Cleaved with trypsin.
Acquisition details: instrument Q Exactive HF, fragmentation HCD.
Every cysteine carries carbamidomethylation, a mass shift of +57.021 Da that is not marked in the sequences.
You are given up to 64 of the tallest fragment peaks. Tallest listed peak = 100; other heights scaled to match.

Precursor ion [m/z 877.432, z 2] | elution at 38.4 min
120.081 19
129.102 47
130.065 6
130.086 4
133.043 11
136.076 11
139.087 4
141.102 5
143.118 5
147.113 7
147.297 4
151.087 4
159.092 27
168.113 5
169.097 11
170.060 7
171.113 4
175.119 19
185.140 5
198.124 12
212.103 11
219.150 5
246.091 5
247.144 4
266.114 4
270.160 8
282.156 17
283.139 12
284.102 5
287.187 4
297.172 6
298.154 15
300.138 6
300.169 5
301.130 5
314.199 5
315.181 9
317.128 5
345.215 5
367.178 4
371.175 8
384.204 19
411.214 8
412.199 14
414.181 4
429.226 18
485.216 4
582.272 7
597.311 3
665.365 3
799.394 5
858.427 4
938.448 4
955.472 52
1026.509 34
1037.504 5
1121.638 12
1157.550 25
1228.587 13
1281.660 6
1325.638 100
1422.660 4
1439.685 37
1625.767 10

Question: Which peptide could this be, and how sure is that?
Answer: KWNPAMAPYIFMER
Reliability: 99%
Next best: n/a

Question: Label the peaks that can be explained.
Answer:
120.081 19 immonium F
129.102 47 unassigned
130.065 6 unassigned
130.086 4 unassigned
133.043 11 unassigned
136.076 11 immonium Y
139.087 4 unassigned
141.102 5 int PA-CO
143.118 5 unassigned
147.113 7 unassigned
147.297 4 unassigned
151.087 4 unassigned
159.092 27 immonium W
168.113 5 unassigned
169.097 11 int PA
170.060 7 unassigned
171.113 4 unassigned
175.119 19 y1
185.140 5 unassigned
198.124 12 unassigned
212.103 11 int NP
219.150 5 unassigned
246.091 5 unassigned
247.144 4 unassigned
266.114 4 unassigned
270.160 8 unassigned
282.156 17 unassigned
283.139 12 int NPA
284.102 5 unassigned
287.187 4 a2
297.172 6 b2-H2O
298.154 15 b2-NH3
300.138 6 int PAM
300.169 5 unassigned
301.130 5 int WN
314.199 5 unassigned
315.181 9 b2
317.128 5 unassigned
345.215 5 unassigned
367.178 4 unassigned
371.175 8 int PAMA
384.204 19 unassigned
411.214 8 b3-H2O
412.199 14 b3-NH3
414.181 4 int NPAM
429.226 18 b3
485.216 4 unassigned
582.272 7 y4
597.311 3 b5
665.365 3 unassigned
799.394 5 b7
858.427 4 y6
938.448 4 y7-NH3
955.472 52 y7
1026.509 34 y8
1037.504 5 unassigned
1121.638 12 unassigned
1157.550 25 y9
1228.587 13 y10
1281.660 6 unassigned
1325.638 100 y11
1422.660 4 y12-NH3
1439.685 37 y12
1625.767 10 y13

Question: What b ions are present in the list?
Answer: b2, b3, b5 and b7.

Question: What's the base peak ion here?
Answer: The ion y11 gives the peak at m/z 1325.638; it corresponds to the last 11 residues (PAMAPYIFMER), charge 1+.

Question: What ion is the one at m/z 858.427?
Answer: For m/z 858.427, the assignment is y6: the last 6 residues (YIFMER), charge 1+.

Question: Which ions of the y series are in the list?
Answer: y1, y4, y6, y7, y8, y9, y10, y11, y12 and y13.